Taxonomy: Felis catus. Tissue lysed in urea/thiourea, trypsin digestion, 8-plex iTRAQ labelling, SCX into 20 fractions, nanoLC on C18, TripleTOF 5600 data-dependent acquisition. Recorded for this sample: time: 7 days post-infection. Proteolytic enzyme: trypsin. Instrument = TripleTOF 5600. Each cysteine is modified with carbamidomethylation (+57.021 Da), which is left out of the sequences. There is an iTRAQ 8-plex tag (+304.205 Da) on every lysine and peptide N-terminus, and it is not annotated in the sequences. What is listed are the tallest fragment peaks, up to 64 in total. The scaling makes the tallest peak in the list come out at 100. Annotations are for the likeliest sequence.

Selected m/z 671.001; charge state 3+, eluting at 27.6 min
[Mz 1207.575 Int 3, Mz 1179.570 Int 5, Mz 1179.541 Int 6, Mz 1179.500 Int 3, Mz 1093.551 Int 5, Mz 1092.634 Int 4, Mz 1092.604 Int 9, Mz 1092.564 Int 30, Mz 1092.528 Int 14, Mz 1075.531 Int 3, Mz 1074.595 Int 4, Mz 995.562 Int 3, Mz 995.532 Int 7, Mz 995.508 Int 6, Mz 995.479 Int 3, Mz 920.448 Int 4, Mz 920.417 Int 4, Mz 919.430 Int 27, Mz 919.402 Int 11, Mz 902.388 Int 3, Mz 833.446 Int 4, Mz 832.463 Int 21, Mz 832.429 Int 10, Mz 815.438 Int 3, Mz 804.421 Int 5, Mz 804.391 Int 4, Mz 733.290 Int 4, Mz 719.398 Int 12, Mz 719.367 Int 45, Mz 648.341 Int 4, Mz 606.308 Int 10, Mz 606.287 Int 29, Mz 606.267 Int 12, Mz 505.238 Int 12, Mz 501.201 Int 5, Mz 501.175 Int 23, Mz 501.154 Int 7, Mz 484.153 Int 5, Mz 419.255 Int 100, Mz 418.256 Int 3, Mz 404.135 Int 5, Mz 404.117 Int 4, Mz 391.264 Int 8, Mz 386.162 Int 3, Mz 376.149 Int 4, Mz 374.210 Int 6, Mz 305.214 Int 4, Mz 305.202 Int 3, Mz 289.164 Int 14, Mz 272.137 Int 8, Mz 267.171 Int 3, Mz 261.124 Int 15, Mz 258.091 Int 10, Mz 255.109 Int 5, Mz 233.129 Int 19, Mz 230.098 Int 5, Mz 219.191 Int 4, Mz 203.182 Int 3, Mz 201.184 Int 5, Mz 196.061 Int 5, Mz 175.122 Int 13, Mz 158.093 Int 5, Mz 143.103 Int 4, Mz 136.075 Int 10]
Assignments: y1+ +R = 175.12 | y2+ +N = 289.16 | y4+ +SE = 505.24 | y5+ +T = 606.29 | y6+ +L = 719.37 | y7+ +I = 832.46 | y8+ +Y = 995.51 | y9+ +P = 1092.56 | y10+ +D = 1207.58 | b1+ +N = 419.26 | b4+ +PCQ = 804.39 | b5+ +D = 919.43 | b7+ +PY = 1179.54 | y1-NH3+ = 158.09 | y2-NH3+ = 272.14 | y7-NH3+ = 815.44 | y9-NH3+ = 1075.53 | b5-NH3+ = 902.39 | a1+ = 391.26 | a3+ = 648.34 | int. PY-CO = 233.13 | int. PC = 258.09 | int. PY = 261.12 | int. PYI = 374.21 | int. DPY = 376.15 | int. PCQD = 501.18 | Y immonium = 136.08 | whole tag = 305.21
Candidates:
1) NPCQDPYILTSENR (0.99)
Mods: only the fixed ones; Calculated monoisotopic mass: 2009.9783 Da; Cleavages seen: 10 of 13; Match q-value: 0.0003